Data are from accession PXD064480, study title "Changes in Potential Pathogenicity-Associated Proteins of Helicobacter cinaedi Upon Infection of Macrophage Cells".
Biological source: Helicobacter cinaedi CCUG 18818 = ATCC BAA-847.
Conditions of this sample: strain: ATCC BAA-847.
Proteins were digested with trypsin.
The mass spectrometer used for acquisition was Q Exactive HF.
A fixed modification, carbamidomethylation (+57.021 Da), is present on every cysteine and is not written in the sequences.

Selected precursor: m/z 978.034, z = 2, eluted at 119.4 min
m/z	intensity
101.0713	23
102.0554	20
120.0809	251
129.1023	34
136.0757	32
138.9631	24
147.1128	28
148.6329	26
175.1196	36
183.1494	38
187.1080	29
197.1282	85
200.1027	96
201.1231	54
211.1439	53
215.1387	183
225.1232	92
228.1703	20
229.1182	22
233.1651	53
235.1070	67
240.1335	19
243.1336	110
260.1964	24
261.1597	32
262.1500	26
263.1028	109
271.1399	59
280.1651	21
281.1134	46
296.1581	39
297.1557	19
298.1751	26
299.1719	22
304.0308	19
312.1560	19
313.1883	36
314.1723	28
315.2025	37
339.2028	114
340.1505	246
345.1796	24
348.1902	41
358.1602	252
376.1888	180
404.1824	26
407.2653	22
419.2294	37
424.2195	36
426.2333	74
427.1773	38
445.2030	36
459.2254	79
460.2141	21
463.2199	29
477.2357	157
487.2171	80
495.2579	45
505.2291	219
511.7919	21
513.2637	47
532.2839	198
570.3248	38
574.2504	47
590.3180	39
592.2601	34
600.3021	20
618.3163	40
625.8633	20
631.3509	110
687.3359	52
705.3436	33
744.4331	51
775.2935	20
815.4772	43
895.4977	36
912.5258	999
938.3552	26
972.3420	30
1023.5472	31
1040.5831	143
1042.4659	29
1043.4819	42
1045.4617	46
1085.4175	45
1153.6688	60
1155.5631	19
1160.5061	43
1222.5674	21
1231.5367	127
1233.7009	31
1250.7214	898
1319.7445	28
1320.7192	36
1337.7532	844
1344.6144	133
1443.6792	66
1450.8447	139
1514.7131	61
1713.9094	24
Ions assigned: 175.1196 y1 +R; 262.1500 y2 +S; 376.1888 y3 +N; 532.2839 y5 +GV; 631.3509 y6 +V; 744.4331 y7 +L; 815.4772 y8 +A; 912.5258 y9 +P; 1040.5831 y10 +Q; 1153.6688 y11 +L; 1250.7214 y12 +P; 625.8633 y12++; 1337.7532 y13 +S; 1450.8447 y14 +I; 243.1336 b2 +EI; 358.1602 b3 +D; 505.2291 b4 +F; 618.3163 b5 +I; 705.3436 b6 +S; 895.4977 y9-NH3; 1023.5472 y10-NH3; 511.7919 y10-H2O++; 1233.7009 y12-NH3; 1319.7445 y13-H2O; 1320.7192 y13-NH3; 225.1232 b2-H2O; 340.1505 b3-H2O; 487.2171 b4-H2O; 600.3021 b5-H2O; 687.3359 b6-H2O; 102.0554 a1; 215.1387 a2; 477.2357 a4; 590.3180 a5; 183.1494 internal-PL-CO; 201.1231 internal-IS; 211.1439 internal-PL; 229.1182 internal-ID; 233.1651 internal-FI-CO; 235.1070 internal-DF-CO; 261.1597 internal-FI; 263.1028 internal-DF; 271.1399 internal-GVN; 280.1651 internal-ISP-H2O; 297.1557 internal-QPA; 298.1751 internal-ISP; 339.2028 internal-PLQ; 348.1902 internal-FIS; 426.2333 internal-SPLQ; 463.2199 internal-DFIS; 101.0713 immonium Q; 120.0809 immonium F
Candidate: EIDFISPLQPALVGVNSR
Confidence: 99%
Modified residues: none; Elemental formula: C88H143N23O27; Share of listed intensity explained: 77%; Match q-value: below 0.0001; Protein: N-(5'-phosphoribosyl)anthranilate isomerase (trpF, A0AAI8QGL8); Position in protein: 171-188; Organism: Helicobacter cinaedi; Neutral mass: 1954.053 Da; Residues whose order the peaks leave open: E1-I2, G14-V15